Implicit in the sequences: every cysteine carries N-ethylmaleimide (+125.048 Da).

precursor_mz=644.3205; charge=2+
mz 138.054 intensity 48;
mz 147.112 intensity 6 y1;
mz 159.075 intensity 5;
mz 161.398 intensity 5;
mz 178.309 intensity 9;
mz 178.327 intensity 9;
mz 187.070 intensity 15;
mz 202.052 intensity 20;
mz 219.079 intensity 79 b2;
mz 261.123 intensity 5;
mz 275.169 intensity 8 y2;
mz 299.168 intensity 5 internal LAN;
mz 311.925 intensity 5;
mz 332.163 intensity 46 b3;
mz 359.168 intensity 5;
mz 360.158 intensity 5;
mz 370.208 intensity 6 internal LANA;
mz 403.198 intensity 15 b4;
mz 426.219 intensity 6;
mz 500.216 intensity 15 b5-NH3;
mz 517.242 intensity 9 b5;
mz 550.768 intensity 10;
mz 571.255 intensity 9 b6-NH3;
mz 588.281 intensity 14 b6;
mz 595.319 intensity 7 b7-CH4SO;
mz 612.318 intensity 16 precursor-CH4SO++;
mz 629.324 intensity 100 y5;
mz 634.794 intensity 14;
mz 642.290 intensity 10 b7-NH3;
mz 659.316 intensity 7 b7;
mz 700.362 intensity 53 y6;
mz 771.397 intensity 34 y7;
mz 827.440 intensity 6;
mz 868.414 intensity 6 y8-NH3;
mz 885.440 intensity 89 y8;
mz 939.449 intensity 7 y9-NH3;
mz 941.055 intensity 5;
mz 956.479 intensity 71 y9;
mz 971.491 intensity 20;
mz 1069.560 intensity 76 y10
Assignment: AM(ox)LANAAPQEQK
Probability correct: 0.99
Molecular formula: C53H90N16O19S; Theoretical neutral mass: 1286.6289 Da; Error: -1.9 ppm; Bond coverage: 8 of 11; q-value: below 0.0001; Neutral mass: 1286.626 Da; Order taken from the database: A1-M2, P8-E10

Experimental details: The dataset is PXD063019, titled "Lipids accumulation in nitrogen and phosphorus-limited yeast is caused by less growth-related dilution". Species in the dataset: Yarrowia lipolytica and Rhodotorula toruloides. Sample conditions: strain: IFO0880; material: cells; method: label-free data-dependent acquisition, Orbitrap Fusion Lumos. The protease here was trypsin. Fragmentation used: HCD.